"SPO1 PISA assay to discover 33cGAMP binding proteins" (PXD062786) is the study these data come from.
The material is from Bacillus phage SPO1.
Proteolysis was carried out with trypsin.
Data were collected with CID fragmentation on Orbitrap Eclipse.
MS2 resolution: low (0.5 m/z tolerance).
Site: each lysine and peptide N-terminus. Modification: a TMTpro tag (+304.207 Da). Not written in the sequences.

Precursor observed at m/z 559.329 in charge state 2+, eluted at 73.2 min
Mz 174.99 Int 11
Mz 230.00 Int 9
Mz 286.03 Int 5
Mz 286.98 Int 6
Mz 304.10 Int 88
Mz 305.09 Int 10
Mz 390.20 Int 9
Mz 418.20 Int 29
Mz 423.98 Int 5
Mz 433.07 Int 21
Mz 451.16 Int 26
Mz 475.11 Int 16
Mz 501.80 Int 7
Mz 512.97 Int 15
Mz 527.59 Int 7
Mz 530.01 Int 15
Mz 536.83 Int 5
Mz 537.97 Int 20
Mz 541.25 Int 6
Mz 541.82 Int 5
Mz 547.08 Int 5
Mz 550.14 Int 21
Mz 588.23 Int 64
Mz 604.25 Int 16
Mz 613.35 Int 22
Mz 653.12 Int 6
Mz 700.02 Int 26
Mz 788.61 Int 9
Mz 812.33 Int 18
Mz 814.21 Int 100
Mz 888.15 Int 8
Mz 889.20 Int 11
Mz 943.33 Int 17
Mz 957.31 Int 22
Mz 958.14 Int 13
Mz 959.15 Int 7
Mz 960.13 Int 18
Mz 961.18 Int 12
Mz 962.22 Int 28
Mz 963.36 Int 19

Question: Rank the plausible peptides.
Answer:
1. IGIPEER, probability 98%

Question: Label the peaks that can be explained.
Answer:
y1: 174.99
y2-H2O: 286.03
y2-NH3: 286.98
y2: 304.10
a1: 390.20
b1: 418.20
y3: 433.07
b2: 475.11
y4-NH3: 512.97
y4: 530.01
precursor-H2O++: 550.14
b3: 588.23
y6: 700.02
b5: 814.21
b6: 943.33

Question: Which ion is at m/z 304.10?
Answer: The peak at m/z 304.10 is y2: the last 2 residues (ER), charge 1+.

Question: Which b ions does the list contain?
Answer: b1, b2, b3, b5 and b6.

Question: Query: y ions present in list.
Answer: y1, y2, y3, y4 and y6.

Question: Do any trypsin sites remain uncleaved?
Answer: Missed sites: 0.